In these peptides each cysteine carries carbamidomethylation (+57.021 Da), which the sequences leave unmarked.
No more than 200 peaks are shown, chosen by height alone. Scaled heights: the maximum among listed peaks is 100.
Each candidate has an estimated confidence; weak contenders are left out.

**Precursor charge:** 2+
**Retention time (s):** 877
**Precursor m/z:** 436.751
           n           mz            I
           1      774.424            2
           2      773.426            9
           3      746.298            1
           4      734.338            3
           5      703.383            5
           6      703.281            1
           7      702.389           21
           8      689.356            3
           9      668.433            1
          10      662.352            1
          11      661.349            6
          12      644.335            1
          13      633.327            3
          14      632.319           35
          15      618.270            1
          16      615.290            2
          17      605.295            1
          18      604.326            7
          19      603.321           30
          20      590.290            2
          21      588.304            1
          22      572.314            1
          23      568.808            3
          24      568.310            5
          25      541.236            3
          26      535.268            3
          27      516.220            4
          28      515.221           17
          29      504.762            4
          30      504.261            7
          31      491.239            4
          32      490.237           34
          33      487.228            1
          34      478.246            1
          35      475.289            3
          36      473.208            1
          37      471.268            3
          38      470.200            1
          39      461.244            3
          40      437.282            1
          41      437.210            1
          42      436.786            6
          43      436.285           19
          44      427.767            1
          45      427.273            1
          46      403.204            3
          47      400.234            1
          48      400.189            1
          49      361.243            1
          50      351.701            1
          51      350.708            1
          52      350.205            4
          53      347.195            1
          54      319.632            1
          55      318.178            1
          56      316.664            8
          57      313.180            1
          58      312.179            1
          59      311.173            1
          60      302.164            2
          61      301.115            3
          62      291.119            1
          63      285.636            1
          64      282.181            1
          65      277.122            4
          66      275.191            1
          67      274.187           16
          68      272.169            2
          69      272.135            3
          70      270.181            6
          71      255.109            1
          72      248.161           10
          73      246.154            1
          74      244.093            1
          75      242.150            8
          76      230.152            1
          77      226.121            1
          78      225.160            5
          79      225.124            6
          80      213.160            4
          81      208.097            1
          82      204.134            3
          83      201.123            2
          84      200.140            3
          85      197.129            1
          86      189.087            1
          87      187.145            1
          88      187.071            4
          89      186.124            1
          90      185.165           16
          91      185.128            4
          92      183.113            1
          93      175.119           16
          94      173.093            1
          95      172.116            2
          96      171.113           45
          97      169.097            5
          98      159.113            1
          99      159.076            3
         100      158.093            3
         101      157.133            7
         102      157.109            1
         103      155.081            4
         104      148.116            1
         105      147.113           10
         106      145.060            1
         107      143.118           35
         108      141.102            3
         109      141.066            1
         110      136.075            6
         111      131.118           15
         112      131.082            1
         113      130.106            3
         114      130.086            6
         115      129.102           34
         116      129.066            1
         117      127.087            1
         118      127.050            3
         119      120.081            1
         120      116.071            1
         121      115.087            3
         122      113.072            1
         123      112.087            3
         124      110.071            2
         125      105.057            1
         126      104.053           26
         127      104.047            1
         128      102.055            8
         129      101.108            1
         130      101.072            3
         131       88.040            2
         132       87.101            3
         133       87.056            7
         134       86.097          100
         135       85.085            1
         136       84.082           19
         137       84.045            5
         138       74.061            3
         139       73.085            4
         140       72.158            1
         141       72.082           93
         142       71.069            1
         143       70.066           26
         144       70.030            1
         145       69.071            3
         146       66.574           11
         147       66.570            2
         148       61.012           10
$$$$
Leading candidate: VAVISNNR, 99%
Molecular formula: C36H65N13O12 | Share of listed intensity explained: 47% | Protein's organism: Myxococcus xanthus | Precursor neutral mass: 871.487 Da | Order not shown by the fragments: none
Labelled peaks:
ion	m/z
y1	175.12
y3	403.20
y4	490.24
y5	603.32
y5^2+	302.16
y6	702.39
y6^2+	351.70
y7	773.43
b2	171.11
b3	270.18
y1-H2O	157.11
y1-NH3	158.09
y2-NH3	272.14
y4-NH3	473.21
a2	143.12
IS-H2O internal	183.11
VI-CO internal	185.17
IS internal	201.12
VI internal	213.16
immonium V	72.08
immonium L/I	86.10
immonium N	87.06
immonium R-NH3	112.09
immonium V isotope	73.09
immonium L/I isotope	87.10
b2 isotope	172.12
y4 isotope	491.24
y7 isotope	774.42
Another precursor seems to contribute: DRENMGENITK, 3+, precursor 436.21. Ions: y1 147.11, y2 248.16, y3 361.24, y4 475.29, b4 515.22, y5 604.33, y6 661.35, b6 703.28

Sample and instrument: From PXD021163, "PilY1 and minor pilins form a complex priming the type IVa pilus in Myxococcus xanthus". The sample is from Myxococcus xanthus DK 1622. Recorded for this sample: strain: DK1622 derivative. Proteins were cut into peptides with trypsin. Instrument used: Q Exactive.